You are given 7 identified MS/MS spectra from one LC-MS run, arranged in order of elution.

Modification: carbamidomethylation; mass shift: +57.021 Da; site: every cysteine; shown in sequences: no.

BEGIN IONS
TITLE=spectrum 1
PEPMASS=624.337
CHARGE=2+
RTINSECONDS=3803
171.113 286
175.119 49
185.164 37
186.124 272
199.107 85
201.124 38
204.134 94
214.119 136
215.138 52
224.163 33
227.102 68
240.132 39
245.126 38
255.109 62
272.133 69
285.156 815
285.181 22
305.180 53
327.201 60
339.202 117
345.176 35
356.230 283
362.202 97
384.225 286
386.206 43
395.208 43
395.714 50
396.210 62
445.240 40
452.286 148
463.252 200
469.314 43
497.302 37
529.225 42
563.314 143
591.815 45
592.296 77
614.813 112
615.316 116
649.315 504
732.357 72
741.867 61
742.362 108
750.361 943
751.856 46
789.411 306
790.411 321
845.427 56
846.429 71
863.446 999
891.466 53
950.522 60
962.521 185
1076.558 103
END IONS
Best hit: GLNVITGETGTGK as its M+1 isotope [99%]
PTMs: none; Intensity explained: 72%; From protein: DNA repair protein RecN (recN, O66834)
Interpreted peaks: 171.113 -> b2; 186.124 -> y2-H2O; 204.134 -> y2; 214.119 -> internal NV; 215.138 -> internal IT; 285.156 -> b3; 305.180 -> y3; 327.201 -> internal LNV; 345.176 -> y4-NH3; 356.230 -> a4; 362.202 -> y4; 384.225 -> b4; 445.240 -> y5-H2O; 463.252 -> y5; 469.314 -> a5; 497.302 -> b5; 592.296 -> y6; 615.316 -> parent-NH3(2+); 649.315 -> y7; 732.357 -> y8-H2O; 750.361 -> y8; 845.427 -> y9-H2O; 846.429 -> y9-NH3; 863.446 -> y9; 962.521 -> y10; 1076.558 -> y11

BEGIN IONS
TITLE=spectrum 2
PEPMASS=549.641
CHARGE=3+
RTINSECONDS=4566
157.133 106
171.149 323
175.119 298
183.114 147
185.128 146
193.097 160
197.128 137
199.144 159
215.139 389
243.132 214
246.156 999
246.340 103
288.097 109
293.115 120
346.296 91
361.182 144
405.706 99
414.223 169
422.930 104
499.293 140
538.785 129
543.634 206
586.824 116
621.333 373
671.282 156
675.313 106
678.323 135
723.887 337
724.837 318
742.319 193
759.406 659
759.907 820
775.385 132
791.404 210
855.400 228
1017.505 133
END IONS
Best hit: KALNREDVVFLDAR as its M+1 isotope [99%]
PTMs: none; Intensity explained: 61%; From protein: Sulfurtransferase (rhdA2, O67668)
Interpreted peaks: 157.133 -> internal AL-CO; 171.149 -> internal VV-CO; 175.119 -> y1; 183.114 -> b2-NH3; 185.128 -> internal AL; 199.144 -> internal VV; 246.156 -> y2; 361.182 -> y3; 405.706 -> b7-NH3(2+); 414.223 -> b7(2+); 543.634 -> parent-NH3(3+); 586.824 -> b10(2+); 621.333 -> y5; 723.887 -> y12(2+); 759.406 -> y13(2+); 759.907 -> y13(2+) 13C

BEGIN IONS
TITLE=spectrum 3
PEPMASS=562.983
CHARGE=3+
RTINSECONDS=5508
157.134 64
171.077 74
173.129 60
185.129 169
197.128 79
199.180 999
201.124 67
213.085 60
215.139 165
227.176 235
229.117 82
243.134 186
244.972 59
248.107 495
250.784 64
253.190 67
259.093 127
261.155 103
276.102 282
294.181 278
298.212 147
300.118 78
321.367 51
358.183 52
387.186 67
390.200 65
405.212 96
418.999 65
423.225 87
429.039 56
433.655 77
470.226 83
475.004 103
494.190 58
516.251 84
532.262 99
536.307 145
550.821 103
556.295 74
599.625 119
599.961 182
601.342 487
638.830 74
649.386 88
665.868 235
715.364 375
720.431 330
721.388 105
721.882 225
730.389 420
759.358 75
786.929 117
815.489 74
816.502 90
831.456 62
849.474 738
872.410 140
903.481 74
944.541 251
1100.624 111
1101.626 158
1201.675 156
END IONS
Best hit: IIEETGVENLKEAIK as its M+1 isotope [99%]
PTMs: none; Intensity explained: 37%; From protein: Uncharacterized protein (aq_397, O66716)
Interpreted peaks: 199.180 -> a2; 227.176 -> b2; 387.186 -> internal ETGV; 550.821 -> y10(2+); 601.342 -> y11(2+); 665.868 -> y12(2+); 721.388 -> y13-H2O(2+); 721.882 -> y13-NH3(2+); 730.389 -> y13(2+); 786.929 -> y14(2+); 815.489 -> y7; 944.541 -> y8; 1100.624 -> y10; 1101.626 -> y10 13C; 1201.675 -> y11

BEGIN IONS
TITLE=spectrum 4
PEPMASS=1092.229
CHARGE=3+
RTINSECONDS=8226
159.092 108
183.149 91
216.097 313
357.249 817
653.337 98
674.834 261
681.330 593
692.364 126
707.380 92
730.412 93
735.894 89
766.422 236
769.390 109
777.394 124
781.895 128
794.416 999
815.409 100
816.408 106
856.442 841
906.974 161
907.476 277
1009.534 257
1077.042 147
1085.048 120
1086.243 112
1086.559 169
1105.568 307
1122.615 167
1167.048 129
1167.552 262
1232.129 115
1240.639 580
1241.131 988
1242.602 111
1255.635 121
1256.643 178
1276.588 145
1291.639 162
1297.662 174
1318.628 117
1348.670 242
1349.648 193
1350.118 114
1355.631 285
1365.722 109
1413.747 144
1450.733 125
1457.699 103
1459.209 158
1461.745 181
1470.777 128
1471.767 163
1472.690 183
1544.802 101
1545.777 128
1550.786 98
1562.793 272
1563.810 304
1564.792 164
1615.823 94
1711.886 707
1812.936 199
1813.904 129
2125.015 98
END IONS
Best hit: NSATGLHIPVDWGITPGSGPGHLGLFGYDPIK as its M+1 isotope [90%]
PTMs: none; Intensity explained: 70%; From protein: Probable 2,3-bisphosphoglycerate-independent phosphoglycerate mutase (apgM, O66820)
Interpreted peaks: 159.092 -> imm W; 357.249 -> y3; 653.337 -> a7; 674.834 -> b13(2+); 681.330 -> b7; 692.364 -> y6; 707.380 -> y13(2+); 735.894 -> y14(2+); 766.422 -> a8; 777.394 -> b8-NH3; 781.895 -> b15(2+); 794.416 -> b8; 856.442 -> y17(2+); 906.974 -> y18(2+); 907.476 -> y18(2+) 13C; 1009.534 -> y9; 1085.048 -> y21(2+); 1105.568 -> b11; 1122.615 -> y10; 1232.129 -> y24-NH3(2+); 1240.639 -> y24(2+); 1241.131 -> y24(2+) 13C; 1291.639 -> b12; 1348.670 -> b13; 1365.722 -> y26(2+); 1413.747 -> y13; 1450.733 -> y28(2+); 1459.209 -> b29(2+); 1461.745 -> b14; 1470.777 -> y14; 1544.802 -> b15-H2O; 1545.777 -> b15-NH3; 1562.793 -> b15; 1711.886 -> y17; 1812.936 -> y18

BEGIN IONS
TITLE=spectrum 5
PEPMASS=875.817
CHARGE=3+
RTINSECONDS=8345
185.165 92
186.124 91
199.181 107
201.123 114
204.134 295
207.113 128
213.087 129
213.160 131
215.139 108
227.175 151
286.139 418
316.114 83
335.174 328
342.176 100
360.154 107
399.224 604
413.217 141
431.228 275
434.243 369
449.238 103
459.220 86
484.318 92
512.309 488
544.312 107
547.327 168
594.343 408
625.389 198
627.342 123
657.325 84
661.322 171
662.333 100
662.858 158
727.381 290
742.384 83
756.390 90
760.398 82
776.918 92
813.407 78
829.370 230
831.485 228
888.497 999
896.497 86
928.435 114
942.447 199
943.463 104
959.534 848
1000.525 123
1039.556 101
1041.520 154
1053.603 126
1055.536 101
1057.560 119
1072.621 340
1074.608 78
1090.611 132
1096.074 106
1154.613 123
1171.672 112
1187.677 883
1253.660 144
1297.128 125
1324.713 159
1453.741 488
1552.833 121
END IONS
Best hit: GDILILGDVNKDAEVLAGGNIIVMGK as its M+1 isotope [99%]
PTMs: none; Intensity explained: 61%; From protein: Probable septum site-determining protein MinC (minC, O67034)
Interpreted peaks: 185.165 -> internal VL-CO; 186.124 -> y2-H2O; 199.181 -> internal IL-CO; 204.134 -> y2; 213.160 -> internal VL; 227.175 -> internal IL; 286.139 -> b3; 316.114 -> internal DAE; 335.174 -> y3; 342.176 -> internal GGNI; 399.224 -> b4; 434.243 -> y4; 512.309 -> b5; 547.327 -> y5; 625.389 -> b6; 627.342 -> b12(2+); 662.858 -> b13(2+); 727.381 -> b14(2+); 776.918 -> b15(2+); 831.485 -> y8; 888.497 -> y9; 896.497 -> b9; 959.534 -> y10; 1000.525 -> y20(2+); 1039.556 -> b21(2+); 1072.621 -> y11; 1171.672 -> y12; 1253.660 -> b12; 1324.713 -> b13; 1453.741 -> b14; 1552.833 -> b15

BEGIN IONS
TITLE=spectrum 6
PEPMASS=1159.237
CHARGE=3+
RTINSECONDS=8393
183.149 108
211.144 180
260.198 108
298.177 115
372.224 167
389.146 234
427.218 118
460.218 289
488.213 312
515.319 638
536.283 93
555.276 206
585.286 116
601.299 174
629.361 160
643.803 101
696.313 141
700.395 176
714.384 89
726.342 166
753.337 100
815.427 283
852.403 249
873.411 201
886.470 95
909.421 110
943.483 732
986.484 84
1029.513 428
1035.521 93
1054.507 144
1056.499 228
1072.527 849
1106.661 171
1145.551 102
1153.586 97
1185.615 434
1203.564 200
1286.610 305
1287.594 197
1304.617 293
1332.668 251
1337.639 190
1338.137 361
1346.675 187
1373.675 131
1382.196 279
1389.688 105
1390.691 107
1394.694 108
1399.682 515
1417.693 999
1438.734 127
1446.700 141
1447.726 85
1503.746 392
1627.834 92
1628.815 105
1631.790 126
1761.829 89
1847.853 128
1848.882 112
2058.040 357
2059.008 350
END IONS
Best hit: GLDLHCGVGFFTIPLSEQGNFIEGADANPSAIK as its M+1 isotope [99%]
PTMs: only the fixed ones; Intensity explained: 66%; From protein: Uncharacterized RNA methyltransferase aq_257 (aq_257, O66617)
Interpreted peaks: 183.149 -> internal IP-CO; 211.144 -> internal IP; 260.198 -> y2; 298.177 -> internal PLS; 427.218 -> internal PLSE; 515.319 -> y5; 536.283 -> b5; 555.276 -> internal PLSEQ; 629.361 -> y6; 643.803 -> b12-H2O(2+); 696.313 -> b6; 700.395 -> y7; 753.337 -> b7; 815.427 -> y8; 852.403 -> b8; 886.470 -> y9; 909.421 -> b9; 943.483 -> y10; 986.484 -> b18(2+); 1029.513 -> y20(2+); 1054.507 -> y11-H2O; 1056.499 -> b10; 1072.527 -> y11; 1145.551 -> b21(2+); 1185.615 -> y12; 1203.564 -> b11; 1286.610 -> b12-H2O; 1304.617 -> b12; 1332.668 -> y13; 1399.682 -> b13-H2O; 1417.693 -> b13; 1503.746 -> y15; 1627.834 -> b15; 1631.790 -> y16; 2058.040 -> y20

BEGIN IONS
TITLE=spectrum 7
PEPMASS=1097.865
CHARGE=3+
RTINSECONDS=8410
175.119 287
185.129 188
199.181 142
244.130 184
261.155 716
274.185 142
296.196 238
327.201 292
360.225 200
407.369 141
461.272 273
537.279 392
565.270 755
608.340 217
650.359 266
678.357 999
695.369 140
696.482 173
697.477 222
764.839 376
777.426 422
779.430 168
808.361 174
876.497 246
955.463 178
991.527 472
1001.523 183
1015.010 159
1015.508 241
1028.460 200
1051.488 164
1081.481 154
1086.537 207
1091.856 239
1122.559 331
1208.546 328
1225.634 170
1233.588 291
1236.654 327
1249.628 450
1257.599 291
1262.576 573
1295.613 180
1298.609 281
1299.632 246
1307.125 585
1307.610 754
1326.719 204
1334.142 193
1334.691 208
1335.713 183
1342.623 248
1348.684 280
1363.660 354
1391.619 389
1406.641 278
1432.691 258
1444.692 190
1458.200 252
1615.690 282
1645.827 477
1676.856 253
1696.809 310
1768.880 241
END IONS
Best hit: ALGDAHIVVDMIVQNVSHEGYTDMSFTVNK as its M+1 isotope [95%]
PTMs: none; Intensity explained: 55%; From protein: Aspartokinase (lysC, O67221)
Interpreted peaks: 185.129 -> b2; 244.130 -> y2-NH3; 261.155 -> y2; 360.225 -> y3; 461.272 -> y4; 537.279 -> a6; 565.270 -> b6; 608.340 -> y5; 650.359 -> a7; 678.357 -> b7; 695.369 -> y6; 764.839 -> y13(2+); 777.426 -> b8; 808.361 -> y14(2+); 876.497 -> b9; 991.527 -> b10; 1015.010 -> b19(2+); 1015.508 -> b19(2+) 13C; 1028.460 -> y18(2+); 1091.856 -> parent-NH3(3+); 1122.559 -> b11; 1257.599 -> y22(2+); 1262.576 -> y11; 1298.609 -> b24(2+); 1307.125 -> y23(2+); 1334.691 -> b13; 1363.660 -> y24(2+); 1391.619 -> y12; 1406.641 -> b26-H2O(2+); 1615.690 -> y14

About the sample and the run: The sample was prepared from Aquifex aeolicus. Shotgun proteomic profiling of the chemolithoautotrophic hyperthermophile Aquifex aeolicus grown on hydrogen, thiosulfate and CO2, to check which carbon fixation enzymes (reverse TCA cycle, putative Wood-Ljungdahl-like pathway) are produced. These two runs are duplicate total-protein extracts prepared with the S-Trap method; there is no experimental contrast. Sample details: strain: VF5; material: cells; medium: SME mineral medium with H2/CO2 and thiosulfate; time: late exponential phase; extract: soluble fraction. The peptides come from proteins digested with trypsin. The spectra come from Q Exactive, and fragmentation was by HCD.